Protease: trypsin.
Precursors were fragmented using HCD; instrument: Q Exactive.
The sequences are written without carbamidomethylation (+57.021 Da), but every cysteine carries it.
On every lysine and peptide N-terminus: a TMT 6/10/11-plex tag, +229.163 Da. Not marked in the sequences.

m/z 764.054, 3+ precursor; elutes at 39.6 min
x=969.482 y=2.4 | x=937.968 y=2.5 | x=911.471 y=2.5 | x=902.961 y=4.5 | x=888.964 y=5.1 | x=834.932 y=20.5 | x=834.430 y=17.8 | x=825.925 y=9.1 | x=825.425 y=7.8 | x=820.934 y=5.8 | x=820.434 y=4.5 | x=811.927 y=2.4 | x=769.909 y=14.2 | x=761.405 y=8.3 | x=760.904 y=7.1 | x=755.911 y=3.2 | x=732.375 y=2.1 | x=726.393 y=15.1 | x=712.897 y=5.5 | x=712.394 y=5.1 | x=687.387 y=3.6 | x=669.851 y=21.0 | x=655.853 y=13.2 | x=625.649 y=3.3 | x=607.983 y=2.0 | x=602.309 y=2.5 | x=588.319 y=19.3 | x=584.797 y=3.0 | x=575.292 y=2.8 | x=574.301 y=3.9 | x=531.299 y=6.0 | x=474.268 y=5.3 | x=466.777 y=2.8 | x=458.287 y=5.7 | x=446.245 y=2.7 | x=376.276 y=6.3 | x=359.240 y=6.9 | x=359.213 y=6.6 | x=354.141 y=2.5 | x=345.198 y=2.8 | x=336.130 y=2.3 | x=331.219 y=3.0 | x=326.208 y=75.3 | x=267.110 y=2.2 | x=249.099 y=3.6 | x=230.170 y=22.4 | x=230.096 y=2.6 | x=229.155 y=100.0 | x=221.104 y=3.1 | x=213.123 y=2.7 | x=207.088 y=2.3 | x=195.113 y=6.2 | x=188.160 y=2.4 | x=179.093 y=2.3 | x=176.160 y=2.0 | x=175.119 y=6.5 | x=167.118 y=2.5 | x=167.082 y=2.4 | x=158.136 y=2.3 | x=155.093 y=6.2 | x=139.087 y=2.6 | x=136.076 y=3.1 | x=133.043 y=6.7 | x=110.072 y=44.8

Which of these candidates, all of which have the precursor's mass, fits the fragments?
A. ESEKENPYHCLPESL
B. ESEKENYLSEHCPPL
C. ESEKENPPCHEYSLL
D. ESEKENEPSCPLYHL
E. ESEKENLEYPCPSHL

Result: B, ESEKENYLSEHCPPL.

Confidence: 99%
Identified fragments: 110.072 is imm. H; 133.043 is imm. C(cam); 136.076 is imm. Y; 167.118 is internal PP-CO; 195.113 is internal PP; 229.155 is y2; 230.170 is whole tag; 249.099 is internal EH-H2O; 267.110 is internal EH; 326.208 is y3; 331.219 is a1; 336.130 is internal SEH-H2O; 354.141 is internal SEH; 359.213 is b1; 446.245 is b2; 466.777 is b4²⁺; 531.299 is b5²⁺; 575.292 is b3; 588.319 is b6²⁺; 669.851 is b7²⁺; 726.393 is b8²⁺; 760.904 is b9-H2O²⁺; 761.405 is b9-H2O²⁺ M+1; 769.909 is b9²⁺; 825.425 is b10-H2O²⁺; 825.925 is b10-H2O²⁺ M+1; 834.430 is b10²⁺; 834.932 is b10²⁺ M+1; 902.961 is b11²⁺